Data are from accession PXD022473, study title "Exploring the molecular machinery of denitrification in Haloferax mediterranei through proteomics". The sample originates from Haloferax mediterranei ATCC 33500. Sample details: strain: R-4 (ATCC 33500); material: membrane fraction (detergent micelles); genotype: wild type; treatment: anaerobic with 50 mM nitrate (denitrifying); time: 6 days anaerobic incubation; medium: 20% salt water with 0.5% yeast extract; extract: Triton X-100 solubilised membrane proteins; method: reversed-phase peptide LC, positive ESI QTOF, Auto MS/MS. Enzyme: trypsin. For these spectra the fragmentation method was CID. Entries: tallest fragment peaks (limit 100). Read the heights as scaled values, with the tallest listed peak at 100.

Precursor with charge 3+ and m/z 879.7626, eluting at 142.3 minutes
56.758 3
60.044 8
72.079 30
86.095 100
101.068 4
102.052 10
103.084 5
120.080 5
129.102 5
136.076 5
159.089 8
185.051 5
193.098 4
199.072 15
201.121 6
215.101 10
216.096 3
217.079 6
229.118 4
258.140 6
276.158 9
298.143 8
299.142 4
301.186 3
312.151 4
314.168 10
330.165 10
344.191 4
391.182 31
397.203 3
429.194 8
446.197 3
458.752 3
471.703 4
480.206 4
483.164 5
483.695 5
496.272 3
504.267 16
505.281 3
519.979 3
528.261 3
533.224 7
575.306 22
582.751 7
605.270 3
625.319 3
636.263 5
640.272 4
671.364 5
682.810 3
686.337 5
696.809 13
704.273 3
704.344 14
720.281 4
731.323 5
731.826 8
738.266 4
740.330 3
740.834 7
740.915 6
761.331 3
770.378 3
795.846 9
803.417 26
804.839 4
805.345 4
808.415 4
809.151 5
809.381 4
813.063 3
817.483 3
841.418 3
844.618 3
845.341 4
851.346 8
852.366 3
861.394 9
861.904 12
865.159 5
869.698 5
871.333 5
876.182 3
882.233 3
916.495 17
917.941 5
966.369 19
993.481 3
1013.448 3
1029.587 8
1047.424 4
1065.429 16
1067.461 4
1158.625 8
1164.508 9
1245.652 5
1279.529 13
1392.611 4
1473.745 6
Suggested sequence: TGGYEDDLDVVDISELIVEALDEK
Assignment confidence: 99%
PTMs: none | Chemical formula: C114H181N25O46 | Monoisotopic mass: 2636.2593 Da | Precursor error: +2.5 ppm | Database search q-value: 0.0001 | Protein's organism: Haloferax mediterranei
Annotated peaks:
276.158,y2
391.182,y3
504.267,y4
575.306,y5
704.344,y6
803.417,y7
916.495,y8
458.752,y8 2+
1029.587,y9
1158.625,y10
1245.652,y11
1473.745,y13
216.096,b3
738.266,b7
851.346,b8
966.369,b9
1065.429,b10
1164.508,b11
1279.529,b12
1392.611,b13
129.102,y1-H2O
258.140,y2-H2O
686.337,y6-H2O
671.364,y12-NH3 2+
1047.424,b10-H2O
201.121,internal IS
215.101,internal DV
229.118,internal DL
330.165,internal ISE
429.194,internal DVVD
60.044,imm S
72.079,imm V
86.095,imm L/I
136.076,imm Y